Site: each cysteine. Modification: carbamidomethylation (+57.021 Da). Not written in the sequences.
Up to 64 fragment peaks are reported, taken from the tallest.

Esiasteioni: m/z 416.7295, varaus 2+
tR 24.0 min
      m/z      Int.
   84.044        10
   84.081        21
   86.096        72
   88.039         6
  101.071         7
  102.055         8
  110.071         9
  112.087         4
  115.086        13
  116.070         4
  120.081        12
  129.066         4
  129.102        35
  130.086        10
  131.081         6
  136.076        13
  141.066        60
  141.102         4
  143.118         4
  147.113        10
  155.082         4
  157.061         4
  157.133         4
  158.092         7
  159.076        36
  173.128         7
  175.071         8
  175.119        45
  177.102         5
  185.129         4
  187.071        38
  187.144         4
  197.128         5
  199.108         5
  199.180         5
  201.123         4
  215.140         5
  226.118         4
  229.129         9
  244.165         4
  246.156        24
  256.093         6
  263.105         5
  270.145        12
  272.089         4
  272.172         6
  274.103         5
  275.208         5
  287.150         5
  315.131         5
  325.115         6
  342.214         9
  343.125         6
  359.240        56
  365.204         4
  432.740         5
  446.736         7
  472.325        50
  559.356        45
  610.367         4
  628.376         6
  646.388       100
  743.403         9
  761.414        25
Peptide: ADSSLLAR [99%]
Modified residues: none
Calculated monoisotopic mass: 831.4450 Da
Precursor mass error: -0.7 ppm
Bonds covered: 7 of 7
Source protein: Tripartite motif-containing protein 29 (Trim29, Q8R2Q0)
Ion assignments:
mz,ion
175.12,y1
246.16,y2
359.24,y3
472.33,y4
559.36,y5
646.39,y6
761.41,y7
187.07,b2
274.10,b3
158.09,y1-NH3
229.13,y2-NH3
342.21,y3-NH3
628.38,y6-H2O
743.40,y7-H2O
256.09,b3-H2O
343.13,b4-H2O
159.08,a2
157.06,int SS-H2O
157.13,int LA-CO
173.13,int SL-CO
175.07,int SS
185.13,int LA
201.12,int SL
86.10,immonium L/I
88.04,immonium D
112.09,immonium R-NH3

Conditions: The material is from Mus musculus. Protease for the digest: trypsin. Instrument and fragmentation method: Orbitrap Eclipse, HCD.